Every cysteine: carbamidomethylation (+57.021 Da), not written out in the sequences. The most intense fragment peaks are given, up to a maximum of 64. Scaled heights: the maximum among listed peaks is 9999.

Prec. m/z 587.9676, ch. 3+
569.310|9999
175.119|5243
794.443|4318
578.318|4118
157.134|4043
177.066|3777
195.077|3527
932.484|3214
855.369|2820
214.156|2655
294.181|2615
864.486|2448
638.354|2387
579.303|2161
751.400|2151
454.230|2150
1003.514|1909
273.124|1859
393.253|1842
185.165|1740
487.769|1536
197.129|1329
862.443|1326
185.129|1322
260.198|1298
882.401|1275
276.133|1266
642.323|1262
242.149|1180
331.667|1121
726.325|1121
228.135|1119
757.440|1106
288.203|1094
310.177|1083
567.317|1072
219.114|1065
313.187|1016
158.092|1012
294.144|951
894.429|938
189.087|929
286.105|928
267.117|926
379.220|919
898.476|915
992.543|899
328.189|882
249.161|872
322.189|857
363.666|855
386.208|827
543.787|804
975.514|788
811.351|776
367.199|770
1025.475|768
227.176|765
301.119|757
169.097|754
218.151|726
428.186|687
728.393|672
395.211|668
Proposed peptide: ALHGAEM(ox)ELGVAISGYK
Probability correct: 0.99
Formula: C77H124N20O25S
Intensity explained: 23%
Bonds covered: 11 of 16
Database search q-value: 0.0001
Protein match: Chitinase-related protein 1 (BmChiR1, Q9BLI6)
Residues: 787-803
Protein's organism: Bombyx mori
Observed mass: 1760.881 Da
Order taken from the database: A1-L2, G4-M7, Y16-K17
Explained peaks: 310.177 [y2]; 367.199 [y3]; 454.230 [y4]; 567.317 [y5]; 638.354 [y6]; 794.443 [y8]; 185.129 [b2]; 322.189 [b3]; 726.325 [b7]; 363.666 [b7 2+]; 855.369 [b8]; 428.186 [b8 2+]; 1025.475 [b10]; 157.134 [a2]; 228.135 [internal-GVA]

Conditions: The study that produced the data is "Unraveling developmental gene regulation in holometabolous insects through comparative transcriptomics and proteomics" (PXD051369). The sample material stems from Bombyx mori. Conditions of this sample: material: whole animal; time: pupa, day 3 post-pupation; stage: pupa. Protease for the digest: trypsin. Fragmentation was carried out by HCD, with Orbitrap Exploris 480 as the instrument.